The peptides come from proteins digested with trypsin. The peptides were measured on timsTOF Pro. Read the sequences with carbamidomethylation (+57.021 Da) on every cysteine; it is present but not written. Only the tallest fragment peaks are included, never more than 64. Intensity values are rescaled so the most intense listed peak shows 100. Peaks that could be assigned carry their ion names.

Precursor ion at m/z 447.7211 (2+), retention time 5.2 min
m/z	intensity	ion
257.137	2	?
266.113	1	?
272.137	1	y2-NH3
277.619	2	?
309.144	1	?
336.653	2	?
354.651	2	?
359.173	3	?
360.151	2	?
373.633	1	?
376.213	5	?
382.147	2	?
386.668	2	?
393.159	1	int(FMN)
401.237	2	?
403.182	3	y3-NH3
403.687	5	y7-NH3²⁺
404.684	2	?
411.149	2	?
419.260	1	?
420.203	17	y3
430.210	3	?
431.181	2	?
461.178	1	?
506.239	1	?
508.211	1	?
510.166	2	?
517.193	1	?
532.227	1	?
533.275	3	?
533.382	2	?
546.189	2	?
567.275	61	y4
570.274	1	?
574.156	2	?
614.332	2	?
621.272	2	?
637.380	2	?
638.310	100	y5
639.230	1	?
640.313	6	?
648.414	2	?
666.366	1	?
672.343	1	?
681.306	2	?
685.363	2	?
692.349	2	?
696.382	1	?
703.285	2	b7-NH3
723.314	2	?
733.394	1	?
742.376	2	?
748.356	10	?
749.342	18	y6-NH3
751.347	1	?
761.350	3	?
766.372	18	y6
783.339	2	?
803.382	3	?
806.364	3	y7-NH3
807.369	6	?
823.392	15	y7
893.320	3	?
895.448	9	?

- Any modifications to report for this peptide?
  None.

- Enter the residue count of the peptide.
  Number of residues: 8.

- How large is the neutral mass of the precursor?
  Neutral mass: 893.428 Da; formula: (m/z − 1.00728) × 2.

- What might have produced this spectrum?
  AGQAFMNR
Match confidence: secure, 99%

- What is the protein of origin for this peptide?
  Trifunctional enzyme subunit alpha, mitochondrial (AM587_10008513, A0A0W8CJ65), residues 117 to 124; number of other genes with the same peptide: 2.

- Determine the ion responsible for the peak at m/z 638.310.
  m/z 638.310 is identified as y5, representing the last 5 residues (AFMNR), charge 1+.